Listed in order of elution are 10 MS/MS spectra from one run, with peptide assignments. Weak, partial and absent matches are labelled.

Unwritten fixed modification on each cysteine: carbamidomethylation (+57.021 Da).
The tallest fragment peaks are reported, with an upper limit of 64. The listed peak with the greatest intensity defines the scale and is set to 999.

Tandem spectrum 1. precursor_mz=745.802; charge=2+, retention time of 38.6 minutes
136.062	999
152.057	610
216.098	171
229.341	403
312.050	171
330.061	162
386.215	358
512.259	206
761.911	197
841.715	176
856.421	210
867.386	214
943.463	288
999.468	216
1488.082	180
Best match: TNSM[Oxidation]SSSGLGS[Phospho]PNR
Chance of being right: 0.90
Bond coverage: 3 of 13 | Protein's organism: Homo sapiens
Fragment assignments: 216.10 is b2+, 386.22 is y3+, 512.26 is y5-H3PO4+, 856.42 is y9-H3PO4+, 867.39 is y8+, 943.46 is y10-H3PO4+

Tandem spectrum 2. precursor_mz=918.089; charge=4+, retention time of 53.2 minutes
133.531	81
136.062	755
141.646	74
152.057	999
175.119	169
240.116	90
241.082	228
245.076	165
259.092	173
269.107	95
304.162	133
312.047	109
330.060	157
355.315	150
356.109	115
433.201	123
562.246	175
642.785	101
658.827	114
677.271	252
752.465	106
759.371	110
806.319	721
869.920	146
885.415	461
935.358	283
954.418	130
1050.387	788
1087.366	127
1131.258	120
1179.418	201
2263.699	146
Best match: MHNLHGTKPPPS[Phospho]EGS[Phospho]DEEEEEEDEEDEEER
Chance of being right: 0.40
Not ruled out: MHNLHGT[Phospho]KPPPS[Phospho]EGSDEEEEEEDEEDEEER (0.25); MHNLHGT[Phospho]KPPPSEGS[Phospho]DEEEEEEDEEDEEER (0.25)
The fragments leave the site open.
Protein's organism: Homo sapiens
Fragment assignments for the leading candidate: 175.12 is y1+, 269.11 is b2+, 304.16 is y2+, 433.20 is y3+, 562.25 is y4+, 677.27 is y5+, 806.32 is y6+, 935.36 is y7+, 1050.39 is y8+, 1179.42 is y9+

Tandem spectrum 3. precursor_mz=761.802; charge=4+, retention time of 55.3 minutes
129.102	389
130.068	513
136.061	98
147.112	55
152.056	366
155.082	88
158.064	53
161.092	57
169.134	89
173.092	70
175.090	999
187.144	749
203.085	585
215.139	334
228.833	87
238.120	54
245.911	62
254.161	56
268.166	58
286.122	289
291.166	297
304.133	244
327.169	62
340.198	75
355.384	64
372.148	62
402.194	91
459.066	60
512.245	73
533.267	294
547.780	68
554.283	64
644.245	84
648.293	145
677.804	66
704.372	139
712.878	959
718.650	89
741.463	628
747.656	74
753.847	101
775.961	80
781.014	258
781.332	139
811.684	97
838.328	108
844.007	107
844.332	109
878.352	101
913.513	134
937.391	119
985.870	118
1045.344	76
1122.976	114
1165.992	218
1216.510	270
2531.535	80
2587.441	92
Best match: MATLTSGGEKPNKDLES[Phospho]CS[Phospho]DDDNQGSK
Chance of being right: 0.70
Not ruled out: MATLTS[Phospho]GGEKPNKDLESCS[Phospho]DDDNQGSK (0.10); another sequence or form (0.20)
The fragments leave the site open.
Fragment assignments for the leading candidate: 129.10 is y1-H2O+, 147.11 is y1+, 175.09 is a2+, 203.09 is b2+, 286.12 is b3-H2O+, 291.17 is y3+, 304.13 is b3+, 340.20 is internal KPN, 402.19 is y4-NH3+, 533.27 is y5+, 648.29 is y6+, 775.96 is y19+++, 878.35 is y8+, 985.87 is y17-H3PO4++, 1045.34 is y9+

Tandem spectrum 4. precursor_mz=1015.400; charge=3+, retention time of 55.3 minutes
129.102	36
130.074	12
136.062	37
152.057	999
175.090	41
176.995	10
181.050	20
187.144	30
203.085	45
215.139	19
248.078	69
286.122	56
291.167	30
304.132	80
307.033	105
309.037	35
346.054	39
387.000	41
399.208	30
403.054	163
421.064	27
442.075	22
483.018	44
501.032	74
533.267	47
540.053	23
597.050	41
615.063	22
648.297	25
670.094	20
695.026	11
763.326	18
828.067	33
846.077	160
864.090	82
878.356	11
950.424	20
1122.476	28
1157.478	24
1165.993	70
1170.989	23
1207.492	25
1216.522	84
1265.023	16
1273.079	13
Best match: MATLTSGGEKPNKDLES[Phospho]CS[Phospho]DDDNQGSK
Chance of being right: 0.25
Not ruled out: MATLTS[Phospho]GGEKPNKDLES[Phospho]CSDDDNQGSK (0.20); MATLTS[Phospho]GGEKPNKDLESCS[Phospho]DDDNQGSK (0.15); MATLT[Phospho]SGGEKPNKDLES[Phospho]CSDDDNQGSK (0.10); another sequence or form (0.30)
The fragments leave the site open.
Fragment assignments for the leading candidate: 129.10 is y1-H2O+, 175.09 is a2+, 203.09 is b2+, 286.12 is b3-H2O+, 291.17 is y3+, 304.13 is b3+, 399.21 is b4-H2O+, 533.27 is y5+, 648.30 is y6+, 763.33 is y7+, 878.36 is y8+, 1207.49 is b22-H3PO4++

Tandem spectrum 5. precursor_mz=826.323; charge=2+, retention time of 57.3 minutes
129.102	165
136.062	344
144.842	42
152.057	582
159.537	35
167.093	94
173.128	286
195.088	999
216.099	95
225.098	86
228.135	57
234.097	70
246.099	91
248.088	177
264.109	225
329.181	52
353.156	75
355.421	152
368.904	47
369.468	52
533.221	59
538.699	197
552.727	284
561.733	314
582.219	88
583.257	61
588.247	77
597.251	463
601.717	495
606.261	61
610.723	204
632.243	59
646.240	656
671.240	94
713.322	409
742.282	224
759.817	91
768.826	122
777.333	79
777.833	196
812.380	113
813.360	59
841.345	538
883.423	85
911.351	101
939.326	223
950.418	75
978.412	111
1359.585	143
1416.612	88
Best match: HGS[Phospho]YEDAVHSGALND
Chance of being right: 0.99
Bond coverage: 10 of 14 | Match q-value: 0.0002 | Protein's organism: Homo sapiens
Fragment assignments: 167.09 is a2+, 195.09 is b2+, 216.10 is internal SGA, 225.10 is internal HS, 228.14 is internal LN, 248.09 is y2+, 264.11 is b3-H3PO4+, 329.18 is internal SGAL, 353.16 is internal HSGA, 533.22 is b10-H3PO4++, 538.70 is b9++, 561.73 is b11-H3PO4++, 582.22 is b10++, 597.25 is b12-H3PO4++, 601.72 is b11-H2O++, 610.72 is b11++, 646.24 is b12++, 671.24 is b6-H3PO4+, 713.32 is y7+, 742.28 is b7-H3PO4+, 759.82 is b14++, 777.33 is prec-H3PO4++, 812.38 is y8+, 841.35 is b8-H3PO4+, 883.42 is y9+, 939.33 is b8+, 978.41 is b9-H3PO4+, 1359.59 is y13-H3PO4+, 1416.61 is y14-H3PO4+

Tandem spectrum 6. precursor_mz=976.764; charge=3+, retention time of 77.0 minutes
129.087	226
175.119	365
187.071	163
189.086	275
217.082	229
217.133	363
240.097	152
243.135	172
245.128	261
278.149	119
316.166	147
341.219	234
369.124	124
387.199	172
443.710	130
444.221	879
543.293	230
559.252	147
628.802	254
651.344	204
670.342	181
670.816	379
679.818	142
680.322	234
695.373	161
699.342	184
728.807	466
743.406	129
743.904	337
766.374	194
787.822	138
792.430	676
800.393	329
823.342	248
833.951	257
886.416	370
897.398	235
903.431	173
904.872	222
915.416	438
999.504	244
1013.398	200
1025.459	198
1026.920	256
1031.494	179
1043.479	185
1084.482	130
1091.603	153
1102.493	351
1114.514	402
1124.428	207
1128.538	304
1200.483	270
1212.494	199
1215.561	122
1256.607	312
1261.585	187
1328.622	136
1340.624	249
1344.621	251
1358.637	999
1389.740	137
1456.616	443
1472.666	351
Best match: SEPVKEESSELEQPFAQDTS[Phospho]SVGPDR
Chance of being right: 0.70
Not ruled out: SEPVKEESSELEQPFAQDTSS[Phospho]VGPDR (0.25)
The fragments leave the site open.
Fragment assignments for the leading candidate: 175.12 is y1+, 189.09 is a2+, 217.08 is b2+, 217.13 is internal PF-CO, 243.14 is internal EL, 245.13 is internal PF, 316.17 is internal PFA, 387.20 is y3+, 443.71 is b8++, 444.22 is y4+, 543.29 is y5+, 559.25 is internal PFAQD, 670.34 is b6+, 679.82 is y13-H3PO4++, 680.32 is y13-H3PO4++ iso1, 699.34 is y7-H3PO4+, 728.81 is y13++, 800.39 is y8-H3PO4+, 886.42 is b8+, 915.42 is y9-H3PO4+, 1013.40 is y9+, 1043.48 is y10-H3PO4+, 1084.48 is b10-H2O+, 1102.49 is b10+, 1114.51 is y11-H3PO4+, 1124.43 is y10-NH3+, 1212.49 is y11+, 1215.56 is b11+, 1261.59 is y12-H3PO4+, 1344.62 is b12+, 1358.64 is y13-H3PO4+, 1456.62 is y13+, 1472.67 is b13+

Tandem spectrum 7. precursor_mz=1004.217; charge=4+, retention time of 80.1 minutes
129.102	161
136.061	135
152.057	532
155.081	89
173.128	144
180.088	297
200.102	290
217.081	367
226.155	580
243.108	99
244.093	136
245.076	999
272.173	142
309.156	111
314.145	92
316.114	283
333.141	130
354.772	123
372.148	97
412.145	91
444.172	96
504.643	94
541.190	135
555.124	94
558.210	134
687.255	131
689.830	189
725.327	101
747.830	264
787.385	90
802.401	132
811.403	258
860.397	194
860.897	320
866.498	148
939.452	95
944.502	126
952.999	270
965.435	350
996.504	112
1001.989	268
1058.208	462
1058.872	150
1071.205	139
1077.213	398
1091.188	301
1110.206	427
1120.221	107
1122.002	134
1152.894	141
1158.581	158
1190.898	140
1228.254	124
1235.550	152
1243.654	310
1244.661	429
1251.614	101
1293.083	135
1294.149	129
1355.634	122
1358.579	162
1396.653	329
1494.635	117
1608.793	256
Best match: DEAQNEGPATESEAPLKEDGLLPKPLS[Phospho]SGGEEEEKPR
Chance of being right: 0.45
Not ruled out: DEAQNEGPATESEAPLKEDGLLPKPLSS[Phospho]GGEEEEKPR (0.45)
The fragments leave the site open.
Protein's organism: Homo sapiens
Fragment assignments for the leading candidate: 217.08 is a2+, 244.09 is internal GGE, 245.08 is b2+, 272.17 is y2+, 314.15 is internal AQN, 316.11 is b3+, 372.15 is internal QNE, 444.17 is b4+, 541.19 is b5-NH3+, 558.21 is b5+, 687.26 is b6+, 747.83 is y13++, 787.39 is y6+, 811.40 is y15-H3PO4++, 860.40 is y15++, 860.90 is y15++ iso1, 953.00 is y18-H3PO4++, 1001.99 is y18++, 1152.89 is y32+++, 1190.90 is y33+++, 1251.61 is b24-H2O++, 1396.65 is y13-H3PO4+, 1494.64 is y13+

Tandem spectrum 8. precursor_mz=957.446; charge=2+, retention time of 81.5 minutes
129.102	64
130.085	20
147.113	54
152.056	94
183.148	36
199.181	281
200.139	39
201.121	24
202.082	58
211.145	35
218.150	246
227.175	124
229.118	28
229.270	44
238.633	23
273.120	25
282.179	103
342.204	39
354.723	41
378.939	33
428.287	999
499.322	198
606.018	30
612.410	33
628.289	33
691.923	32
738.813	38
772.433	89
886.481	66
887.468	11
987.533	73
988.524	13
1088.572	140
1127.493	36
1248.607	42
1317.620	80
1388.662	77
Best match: IISNAS[Phospho]CTTNCLAPLAK
Chance of being right: 0.90
Not ruled out: IIS[Phospho]NASCTTNCLAPLAK (0.05)
The fragments leave the site open.
Bond coverage: 11 of 16 | Protein's organism: Homo sapiens
Fragment assignments for the leading candidate: 129.10 is y1-H2O+, 130.09 is y1-NH3+, 147.11 is y1+, 183.15 is internal PL-CO, 199.18 is a2+, 200.14 is y2-H2O+, 201.12 is y2-NH3+, 202.08 is internal SN, 211.15 is internal PL, 218.15 is y2+, 227.18 is b2+, 273.12 is internal SNA, 282.18 is internal LAP, 428.29 is y4+, 499.32 is y5+, 612.41 is y6+, 772.43 is y7+, 886.48 is y8+, 987.53 is y9+, 1088.57 is y10+, 1248.61 is y11+, 1317.62 is y12-H3PO4+, 1388.66 is y13-H3PO4+

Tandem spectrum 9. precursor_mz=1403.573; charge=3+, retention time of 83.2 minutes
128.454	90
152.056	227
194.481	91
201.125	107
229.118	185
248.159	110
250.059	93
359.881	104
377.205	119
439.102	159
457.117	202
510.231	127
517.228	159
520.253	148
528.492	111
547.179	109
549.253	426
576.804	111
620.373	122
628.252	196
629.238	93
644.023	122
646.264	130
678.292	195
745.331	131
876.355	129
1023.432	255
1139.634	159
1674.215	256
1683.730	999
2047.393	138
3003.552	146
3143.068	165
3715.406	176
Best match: VESSENVPSPTHPPVVINAADDDEDDDDQFS[Phospho]EEGDETK
Chance of being right: 0.55
Not ruled out: another sequence or form (0.45)
Fragment assignments: 201.13 is a2+, 229.12 is b2+, 248.16 is y2+, 377.21 is y3+, 520.25 is internal PSPTH, 549.25 is y5+, 620.37 is internal PPVVIN, 628.25 is b6-H2O+, 629.24 is b6-NH3+, 646.26 is b6+, 678.29 is y6+, 745.33 is b7+, 876.36 is y8-H3PO4+, 1023.43 is y9-H3PO4+, 1683.73 is y31-H3PO4++

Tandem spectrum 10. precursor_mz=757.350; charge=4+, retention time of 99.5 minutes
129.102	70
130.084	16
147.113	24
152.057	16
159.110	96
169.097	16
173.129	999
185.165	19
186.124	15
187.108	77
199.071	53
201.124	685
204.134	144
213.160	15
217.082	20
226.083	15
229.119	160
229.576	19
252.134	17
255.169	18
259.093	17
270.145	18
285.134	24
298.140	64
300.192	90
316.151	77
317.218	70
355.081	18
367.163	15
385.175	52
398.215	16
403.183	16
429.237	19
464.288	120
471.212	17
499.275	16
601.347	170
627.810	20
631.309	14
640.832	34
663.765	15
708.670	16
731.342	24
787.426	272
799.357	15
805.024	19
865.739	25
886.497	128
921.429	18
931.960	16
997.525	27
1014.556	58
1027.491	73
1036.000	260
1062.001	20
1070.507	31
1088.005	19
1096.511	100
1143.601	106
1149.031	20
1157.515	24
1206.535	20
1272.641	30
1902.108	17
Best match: SLVESVSSS[Phospho]PNKESNEEEQVWHFLGK
Chance of being right: 0.85
Not ruled out: SLVESVS[Phospho]SSPNKESNEEEQVWHFLGK (0.05)
The fragments leave the site open.
Bond coverage: 15 of 25 | Protein's organism: Homo sapiens
Fragment assignments for the leading candidate: 129.10 is y1-H2O+, 130.08 is y1-NH3+, 147.11 is y1+, 159.11 is y3++, 173.13 is a2+, 185.17 is internal LV-CO, 186.12 is y2-H2O+, 187.11 is y2-NH3+, 199.07 is internal ES-H2O, 201.12 is b2+, 204.13 is y2+, 213.16 is internal LV, 217.08 is internal ES, 229.12 is internal VE, 259.09 is internal EE, 285.13 is internal HF, 298.14 is internal VES-H2O, 300.19 is b3+, 316.15 is internal VES, 317.22 is y3+, 403.18 is internal ESVS, 429.24 is b4+, 464.29 is y4+, 471.21 is internal WHF, 601.35 is y5+, 787.43 is y6+, 886.50 is y7+, 997.53 is y8-NH3+, 1014.56 is y8+, 1027.49 is y17-NH3++, 1036.00 is y17++, 1070.51 is y18-H3PO4++, 1143.60 is y9+, 1206.54 is y20++, 1272.64 is y10+

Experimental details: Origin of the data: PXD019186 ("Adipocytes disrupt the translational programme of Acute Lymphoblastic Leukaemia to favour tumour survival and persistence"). The sample under study is from Homo sapiens. Recorded for this sample: strain: Nalm-6; material: leukaemia cells isolated from co-culture; health: acute lymphoblastic leukaemia; medium: RPMI 1640 with 10% FBS; extract: phosphopeptides (TiO2 enrichment). The peptides come from proteins digested with trypsin. The data come from Q Exactive.